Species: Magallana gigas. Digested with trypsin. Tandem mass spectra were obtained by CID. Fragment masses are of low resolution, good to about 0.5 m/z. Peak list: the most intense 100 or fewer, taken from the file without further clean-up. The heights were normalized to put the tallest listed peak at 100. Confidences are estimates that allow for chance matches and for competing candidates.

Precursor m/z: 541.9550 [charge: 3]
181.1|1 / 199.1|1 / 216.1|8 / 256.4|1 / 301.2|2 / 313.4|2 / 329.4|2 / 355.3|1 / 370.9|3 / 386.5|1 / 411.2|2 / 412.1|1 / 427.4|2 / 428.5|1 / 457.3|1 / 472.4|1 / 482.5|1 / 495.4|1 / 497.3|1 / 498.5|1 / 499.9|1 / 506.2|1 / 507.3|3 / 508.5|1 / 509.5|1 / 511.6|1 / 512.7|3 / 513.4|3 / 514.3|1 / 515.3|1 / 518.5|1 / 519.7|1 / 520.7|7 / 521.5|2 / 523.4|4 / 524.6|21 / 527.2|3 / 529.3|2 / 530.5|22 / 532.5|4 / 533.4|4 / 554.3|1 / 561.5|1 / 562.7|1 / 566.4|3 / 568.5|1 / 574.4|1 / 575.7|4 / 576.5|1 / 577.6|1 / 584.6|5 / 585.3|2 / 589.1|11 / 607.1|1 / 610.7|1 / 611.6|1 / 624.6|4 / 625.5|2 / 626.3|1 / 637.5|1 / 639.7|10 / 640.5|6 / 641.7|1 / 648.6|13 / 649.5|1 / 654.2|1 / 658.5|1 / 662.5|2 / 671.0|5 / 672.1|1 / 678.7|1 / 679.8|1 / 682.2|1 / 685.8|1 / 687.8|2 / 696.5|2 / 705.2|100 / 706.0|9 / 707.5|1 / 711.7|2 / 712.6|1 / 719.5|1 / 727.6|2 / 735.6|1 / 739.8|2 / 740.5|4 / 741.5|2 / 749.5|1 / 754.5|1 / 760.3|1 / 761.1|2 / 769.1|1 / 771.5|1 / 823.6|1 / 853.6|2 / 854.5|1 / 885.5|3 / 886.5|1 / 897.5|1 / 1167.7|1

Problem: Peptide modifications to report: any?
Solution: No, none.

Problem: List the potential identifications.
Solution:
1. SQLQQWLDLHLDK (99%)

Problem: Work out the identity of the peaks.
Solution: 740.5 is y6, 370.9 is y6++, 427.4 is y7++ +L, 520.7 is y8++ +W, 584.6 is y9++ +Q, 648.6 is y10++ +Q, 705.2 is y11++ +L, 216.1 is b2 +SQ, 329.4 is b3 +L, 639.7 is y10-H2O++, 741.5 is y6 isotope

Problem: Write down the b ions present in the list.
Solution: b2 and b3.

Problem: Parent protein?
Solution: Mitochondrial proton/calcium exchanger protein (A0A8W8IU57), residues 401 to 413 (not unique: other genes encoding it, 3).

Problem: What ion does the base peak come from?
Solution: That's y11++ at m/z 705.2, in other words the last 11 residues (LQQWLDLHLDK), charge 2+.

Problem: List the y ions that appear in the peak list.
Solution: y6, y7, y8, y9, y10 and y11.